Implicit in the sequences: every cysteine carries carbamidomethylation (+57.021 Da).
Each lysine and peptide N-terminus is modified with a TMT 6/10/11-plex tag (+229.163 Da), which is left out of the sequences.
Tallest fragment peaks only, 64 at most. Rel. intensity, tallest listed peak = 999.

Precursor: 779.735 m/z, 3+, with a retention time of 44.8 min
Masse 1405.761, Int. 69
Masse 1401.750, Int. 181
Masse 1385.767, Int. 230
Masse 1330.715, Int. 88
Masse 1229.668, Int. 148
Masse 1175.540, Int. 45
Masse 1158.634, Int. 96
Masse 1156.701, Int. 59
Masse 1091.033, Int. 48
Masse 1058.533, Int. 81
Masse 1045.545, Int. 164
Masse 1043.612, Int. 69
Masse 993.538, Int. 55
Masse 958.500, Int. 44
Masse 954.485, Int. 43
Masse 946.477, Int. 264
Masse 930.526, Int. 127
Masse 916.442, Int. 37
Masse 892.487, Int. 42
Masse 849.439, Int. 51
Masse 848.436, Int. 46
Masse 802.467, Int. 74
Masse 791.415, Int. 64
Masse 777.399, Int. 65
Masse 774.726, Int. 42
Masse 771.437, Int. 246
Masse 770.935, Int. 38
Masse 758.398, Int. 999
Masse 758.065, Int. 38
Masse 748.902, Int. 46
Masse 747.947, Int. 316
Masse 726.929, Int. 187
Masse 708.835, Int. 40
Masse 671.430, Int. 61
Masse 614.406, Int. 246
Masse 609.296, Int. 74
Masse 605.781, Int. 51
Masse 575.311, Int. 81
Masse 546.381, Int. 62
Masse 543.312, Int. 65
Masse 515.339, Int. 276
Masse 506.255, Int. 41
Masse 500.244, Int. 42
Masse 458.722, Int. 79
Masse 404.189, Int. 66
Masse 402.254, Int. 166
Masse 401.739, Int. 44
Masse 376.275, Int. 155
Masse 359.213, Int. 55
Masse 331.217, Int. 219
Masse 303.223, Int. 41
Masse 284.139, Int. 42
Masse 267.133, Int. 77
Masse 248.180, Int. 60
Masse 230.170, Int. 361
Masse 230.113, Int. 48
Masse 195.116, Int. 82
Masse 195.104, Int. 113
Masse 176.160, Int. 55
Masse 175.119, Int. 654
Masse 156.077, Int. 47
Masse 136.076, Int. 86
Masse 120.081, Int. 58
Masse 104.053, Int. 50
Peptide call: EAFAEAPQDSFVTM[+15.9949]GIK and a sodium ion in place of a proton (+21.982 Da), position not fixed by the fragments (40%); alternatively something unlisted (60%)
Annotation:
m/z 104.053: imm(M)
m/z 120.081: imm(F)
m/z 230.170: tag ion
m/z 331.217: a1
m/z 359.213: b1
m/z 376.275: y1
m/z 402.254: a2
m/z 546.381: y3
m/z 758.398: precursor-CH4SO+++
m/z 777.399: b5
m/z 848.436: b6

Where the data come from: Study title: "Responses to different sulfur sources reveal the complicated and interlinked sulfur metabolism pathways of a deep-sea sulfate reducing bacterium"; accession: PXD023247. Organism(s): Oceanidesulfovibrio marinus. Experimental condition: run type: fraction series; strain: CS1; material: cells. Cleavage enzyme: trypsin. Run on Q Exactive Plus, fragmented with HCD.